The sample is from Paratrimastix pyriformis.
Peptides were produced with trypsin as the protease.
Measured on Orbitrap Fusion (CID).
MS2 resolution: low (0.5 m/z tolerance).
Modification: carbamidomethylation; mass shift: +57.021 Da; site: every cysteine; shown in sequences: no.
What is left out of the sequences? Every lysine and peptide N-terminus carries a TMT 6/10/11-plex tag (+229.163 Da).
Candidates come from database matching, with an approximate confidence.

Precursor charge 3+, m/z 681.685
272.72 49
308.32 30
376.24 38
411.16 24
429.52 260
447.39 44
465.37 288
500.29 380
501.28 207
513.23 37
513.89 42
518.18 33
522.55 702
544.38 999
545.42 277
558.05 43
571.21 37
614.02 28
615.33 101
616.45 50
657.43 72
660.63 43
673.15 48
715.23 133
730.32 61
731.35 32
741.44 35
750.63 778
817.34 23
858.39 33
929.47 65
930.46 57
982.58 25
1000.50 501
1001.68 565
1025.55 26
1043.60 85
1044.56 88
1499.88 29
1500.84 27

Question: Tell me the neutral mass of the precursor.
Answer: 2042.033 Da; that is (m/z − 1.00728) times 3.

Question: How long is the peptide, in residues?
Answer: It has 15 residues.

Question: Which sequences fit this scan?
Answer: QDQEQAAPESDAPAK [0.99]

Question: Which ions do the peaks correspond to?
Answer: 272.72 y3^2 | 308.32 y4^2 | 376.24 y1 | 447.39 y2 | 465.37 b6^2 or y7-NH3^2 | 500.29 b7^2 | 522.55 y8^2 | 544.38 y3 | 545.42 y3+i | 558.05 y9^2 | 614.02 b9^2 | 615.33 y4 | 616.45 y4+i | 715.23 b11^2 | 741.44 b12-H2O^2 | 750.63 b12^2 | 817.34 y6 | 858.39 b5 | 929.47 b6 | 982.58 b7-H2O | 1000.50 b7 | 1025.55 y8-H2O | 1043.60 y8 | 1499.88 b12 | 1500.84 b12+i

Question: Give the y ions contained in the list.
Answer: y1, y2, y3, y4, y6, y8 and y9.

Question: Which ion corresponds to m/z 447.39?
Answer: m/z 447.39 is due to y2, that is, the last 2 residues (AK), charge 1+.

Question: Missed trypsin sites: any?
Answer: No, none.